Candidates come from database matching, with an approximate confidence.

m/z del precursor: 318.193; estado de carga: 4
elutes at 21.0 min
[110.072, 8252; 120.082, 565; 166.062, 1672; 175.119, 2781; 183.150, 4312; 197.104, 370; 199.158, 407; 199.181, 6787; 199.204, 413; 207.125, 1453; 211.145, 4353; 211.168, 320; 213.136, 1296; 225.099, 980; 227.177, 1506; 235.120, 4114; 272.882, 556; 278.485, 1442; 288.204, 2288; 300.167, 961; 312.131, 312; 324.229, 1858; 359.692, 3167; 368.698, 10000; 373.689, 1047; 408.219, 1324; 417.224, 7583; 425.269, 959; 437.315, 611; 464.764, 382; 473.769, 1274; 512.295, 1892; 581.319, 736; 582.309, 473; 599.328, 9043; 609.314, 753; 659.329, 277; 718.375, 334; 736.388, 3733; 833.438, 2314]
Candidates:
* PLILPHSSHIR 0.99
Modified residues: none
Share of listed intensity explained: 92%
Cleavages seen: 9 of 10
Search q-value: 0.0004
Precursor neutral mass: 1268.743 Da
Residues whose order the peaks leave open: P1-L2
Peak assignments: 110.072: imm H; 175.119: y(1); 183.150: a(2); 197.104: internal HS-CO; 199.181: internal LI-CO; 207.125: internal PH-CO; 211.145: b(2); 213.136: y(3) 2+; 225.099: internal HS; 227.177: internal LI; 235.120: internal PH; 278.485: y(7) 3+; 288.204: y(2); 300.167: y(5) 2+; 312.131: internal HSS; 324.229: b(3); 359.692: y(6)-H2O 2+; 368.698: y(6) 2+; 408.219: y(7)-H2O 2+; 417.224: y(7) 2+; 437.315: b(4); 464.764: y(8)-H2O 2+; 473.769: y(8) 2+; 512.295: y(4); 581.319: y(5)-H2O; 599.328: y(5); 659.329: internal PHSSHI; 718.375: y(6)-H2O; 736.388: y(6); 833.438: y(7)

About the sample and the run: Sample species: Saccharomyces cerevisiae. Recorded for this sample: material: mitochondria; genotype: wild type; method: Orbitrap Exploris 480, DDA positive mode. The proteins were cleaved with trypsin. Precursor fragmentation: HCD.